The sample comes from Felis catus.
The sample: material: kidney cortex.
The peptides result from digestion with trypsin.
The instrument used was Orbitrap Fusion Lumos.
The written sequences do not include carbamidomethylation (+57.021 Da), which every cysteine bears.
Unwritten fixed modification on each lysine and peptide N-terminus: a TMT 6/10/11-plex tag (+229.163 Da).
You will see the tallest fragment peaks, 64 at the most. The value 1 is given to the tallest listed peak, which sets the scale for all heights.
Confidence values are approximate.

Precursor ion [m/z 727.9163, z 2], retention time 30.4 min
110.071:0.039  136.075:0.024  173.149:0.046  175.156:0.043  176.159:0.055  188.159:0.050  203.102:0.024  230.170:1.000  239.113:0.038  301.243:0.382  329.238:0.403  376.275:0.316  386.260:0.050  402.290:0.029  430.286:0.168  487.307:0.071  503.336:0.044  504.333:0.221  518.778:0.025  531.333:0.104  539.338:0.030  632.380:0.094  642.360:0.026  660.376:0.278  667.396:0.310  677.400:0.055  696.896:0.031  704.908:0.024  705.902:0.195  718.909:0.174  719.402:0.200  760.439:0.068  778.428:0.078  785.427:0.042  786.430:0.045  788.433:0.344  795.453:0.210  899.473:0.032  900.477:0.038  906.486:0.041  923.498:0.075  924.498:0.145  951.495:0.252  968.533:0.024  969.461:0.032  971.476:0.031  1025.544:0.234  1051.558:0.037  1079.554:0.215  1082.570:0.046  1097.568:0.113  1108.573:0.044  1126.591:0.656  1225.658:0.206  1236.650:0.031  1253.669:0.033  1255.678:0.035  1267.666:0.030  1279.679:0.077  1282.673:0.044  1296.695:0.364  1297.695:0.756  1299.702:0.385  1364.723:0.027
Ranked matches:
#1 VTTEQYQK | 99%
Mods: only the fixed ones
Elemental formula: C59[13C]8H109N13[15N]2O20
Mass error: -0.1 ppm
Matched intensity: 67%
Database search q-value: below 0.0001
From protein: Coiled-coil-helix-coiled-coil-helix domain containing 3 (CHCHD3, A0ABI7WKS1)
Residues the ladder does not order: none
Interpreted peaks: 136.075 imm Y; 203.102 internal TT; 230.170 cleaved tag; 301.243 a1; 329.238 b1; 376.275 y1; 402.290 a2; 430.286 b2; 487.307 y2-NH3; 503.336 a3; 504.333 y2; 531.333 b3; 632.380 a4; 642.360 b4-H2O; 660.376 b4; 667.396 y3; 718.909 prec-H2O 2+; 719.402 prec-NH3 2+; 760.439 a5; 778.428 y4-NH3; 788.433 b5; 795.453 y4; 906.486 y5-H2O; 923.498 a6; 924.498 y5; 951.495 b6; 1025.544 y6; 1051.558 a7; 1079.554 b7; 1108.573 y7-H2O; 1126.591 y7